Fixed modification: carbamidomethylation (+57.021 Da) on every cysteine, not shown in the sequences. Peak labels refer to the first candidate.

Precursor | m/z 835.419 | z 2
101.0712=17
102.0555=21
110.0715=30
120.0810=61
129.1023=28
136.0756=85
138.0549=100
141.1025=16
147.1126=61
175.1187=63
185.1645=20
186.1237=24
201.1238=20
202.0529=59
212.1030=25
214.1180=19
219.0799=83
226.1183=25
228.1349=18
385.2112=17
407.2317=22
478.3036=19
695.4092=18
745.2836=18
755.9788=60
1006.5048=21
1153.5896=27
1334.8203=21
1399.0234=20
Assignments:
101.0712 immonium Q
102.0555 immonium E
120.0810 immonium F
129.1023 y1-H2O
147.1126 y1
219.0799 b2
407.2317 y3
1153.5896 y10
Proposed peptide: AM(ox)LGQFSQAEALLM(ox)K
P(correct): 90%
PTMs: oxidation on M2 and oxidation on M14
Calculated mass: 1668.8215 Da
Explained intensity: 31%
Bond coverage: 4 of 14
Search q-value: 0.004
Residues the ladder does not order: A1-M2, L3-Q5, F6-L12, L13-M14

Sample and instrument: Recorded for this sample: material: SDS-PAGE gel band of immunoprecipitate; treatment: immunoprecipitation with monoclonal antibody; extract: antibody pull-down, in-gel digest. The protein sample was treated with trypsin for digestion. The experiment used HCD for fragmentation.